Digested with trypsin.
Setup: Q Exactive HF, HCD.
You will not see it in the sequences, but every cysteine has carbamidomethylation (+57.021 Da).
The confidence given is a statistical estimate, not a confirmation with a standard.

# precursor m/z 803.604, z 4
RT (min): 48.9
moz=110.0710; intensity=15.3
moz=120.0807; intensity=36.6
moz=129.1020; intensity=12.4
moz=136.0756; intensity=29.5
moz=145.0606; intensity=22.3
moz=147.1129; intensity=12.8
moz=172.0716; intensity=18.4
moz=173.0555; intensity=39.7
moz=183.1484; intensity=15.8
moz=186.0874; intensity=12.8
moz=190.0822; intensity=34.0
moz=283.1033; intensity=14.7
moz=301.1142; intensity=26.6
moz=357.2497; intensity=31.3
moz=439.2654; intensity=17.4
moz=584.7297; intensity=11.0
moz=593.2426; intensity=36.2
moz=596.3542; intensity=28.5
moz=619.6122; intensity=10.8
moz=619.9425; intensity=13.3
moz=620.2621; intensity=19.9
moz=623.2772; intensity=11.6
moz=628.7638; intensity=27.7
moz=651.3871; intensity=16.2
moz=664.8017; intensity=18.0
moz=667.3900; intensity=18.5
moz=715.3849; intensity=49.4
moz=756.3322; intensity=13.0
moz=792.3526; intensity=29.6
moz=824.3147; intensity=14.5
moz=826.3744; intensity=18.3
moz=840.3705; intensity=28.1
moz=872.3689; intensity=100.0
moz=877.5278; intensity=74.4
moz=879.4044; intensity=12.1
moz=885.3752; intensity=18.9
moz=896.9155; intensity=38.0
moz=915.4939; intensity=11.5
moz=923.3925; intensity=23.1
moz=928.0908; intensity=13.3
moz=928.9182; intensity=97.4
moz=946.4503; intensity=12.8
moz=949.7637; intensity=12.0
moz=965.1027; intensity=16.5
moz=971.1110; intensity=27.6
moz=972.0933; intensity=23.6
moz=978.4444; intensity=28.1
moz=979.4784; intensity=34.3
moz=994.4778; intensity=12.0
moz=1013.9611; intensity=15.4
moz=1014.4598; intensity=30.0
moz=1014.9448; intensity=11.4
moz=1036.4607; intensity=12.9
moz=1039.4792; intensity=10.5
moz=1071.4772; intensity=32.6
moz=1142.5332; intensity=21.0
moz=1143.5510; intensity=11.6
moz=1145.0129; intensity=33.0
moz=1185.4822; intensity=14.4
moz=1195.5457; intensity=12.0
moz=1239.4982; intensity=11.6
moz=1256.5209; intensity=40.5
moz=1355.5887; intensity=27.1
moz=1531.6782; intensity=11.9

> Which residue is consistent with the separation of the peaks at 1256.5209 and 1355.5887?
Gap: 99.0678 | Match: valine (V) | Residue mass: 99.0684

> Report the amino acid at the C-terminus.
K (lysine).

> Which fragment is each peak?
147.1129 -> y1 | 357.2497 -> y3 | 715.3849 -> y6 | 792.3526 -> y13²⁺ | 872.3689 -> y14²⁺ | 928.9182 -> y15²⁺ | 619.6122 -> y15³⁺ | 978.4444 -> y16²⁺ | 1013.9611 -> y17²⁺ | 1071.4772 -> y18²⁺ | 1145.0129 -> y19²⁺ | 928.0908 -> y23³⁺ | 971.1110 -> y24³⁺ | 173.0555 -> b2 | 301.1142 -> b3 | 824.3147 -> b7 | 923.3925 -> b8 | 1185.4822 -> b10 | 593.2426 -> b10²⁺ | 1256.5209 -> b11 | 628.7638 -> b11²⁺ | 1355.5887 -> b12 | 129.1020 -> y1-H2O | 651.3871 -> y6-CH4SO | 915.4939 -> y8-CH4SO | 840.3705 -> y14-CH4SO²⁺ | 896.9155 -> y15-CH4SO²⁺ | 946.4503 -> y16-CH4SO²⁺ | 1039.4792 -> y18-CH4SO²⁺ | 283.1033 -> b3-H2O | 584.7297 -> b10-NH3²⁺ | 1239.4982 -> b11-NH3 | 145.0606 -> a2 | 186.0874 -> int. GQ | 110.0710 -> imm H | 120.0807 -> imm F | 136.0756 -> imm Y | 619.9425 -> y15³⁺+i | 1014.4598 -> y17²⁺+i

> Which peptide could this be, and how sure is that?
DGQEEQHVFDAVICCSGHYTYPNM[+15.9949]PLK (prob. 0.99)